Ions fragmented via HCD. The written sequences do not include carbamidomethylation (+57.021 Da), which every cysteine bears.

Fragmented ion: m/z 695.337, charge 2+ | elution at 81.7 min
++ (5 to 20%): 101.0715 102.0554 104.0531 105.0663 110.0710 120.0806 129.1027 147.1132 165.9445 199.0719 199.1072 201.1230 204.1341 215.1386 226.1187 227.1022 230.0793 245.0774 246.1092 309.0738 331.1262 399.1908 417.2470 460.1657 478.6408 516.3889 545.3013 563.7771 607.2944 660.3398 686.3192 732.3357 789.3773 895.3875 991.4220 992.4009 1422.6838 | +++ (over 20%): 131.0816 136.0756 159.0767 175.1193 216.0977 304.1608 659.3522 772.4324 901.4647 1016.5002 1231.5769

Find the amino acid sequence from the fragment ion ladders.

The precursor is at m/z 695.337, its charge is 2+, and its neutral mass is 1388.659 Da.

y series | from C-terminus | start H2O + H+ (19.018):
y1 175.1193: +156.1015 = R
y2 304.1608: +129.0415 = E
y3 417.2470: +113.0862 = L/I
y4 545.3013: +128.0543 = Q
y5 659.3522: +114.0509 = N
y6 772.4324: +113.0802 = L/I
y7 901.4647: +129.0323 = E
y8 1016.5002: +115.0355 = D
y10 1231.5769: +215.0767 = a mass that would fit N + T, or Q + S
Spacing between the final y ion and MH+: 158.09 = a gap that this step does not resolve

Starting from a proton (1.007), the b series reads from the N-terminus:
b2 159.0767: +158.0694 = a mass that would fit A + S, or G + T
b3 246.1092: +87.0325 = S

Between the cleavages of b 246.1092 and y 1016.5002, by the precursor mass: 128.06 = Q

Sequence with mass gaps: {158.0694}SQDELNQLER. Leu and Ile weigh the same, so both are written L.

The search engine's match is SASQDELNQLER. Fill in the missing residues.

158.0694 = SA (calculated 158.069)
Peptide mass: 1388.653 Da (calculated).

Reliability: secure
Fragment matches:
imm(Q)	101.0715
imm(E)	102.0554
a2	131.0816
b2	159.0767
y1	175.1193
internal SQ	216.0977
internal DE	245.0774
b3	246.1092
y2	304.1608
internal SQD	331.1262
y3	417.2470
internal SQDE	460.1657
y4	545.3013
y9-H2O++	563.7771
y10-H2O++	607.2944
y5	659.3522
y6	772.4324
y7	901.4647
y8	1016.5002
y10	1231.5769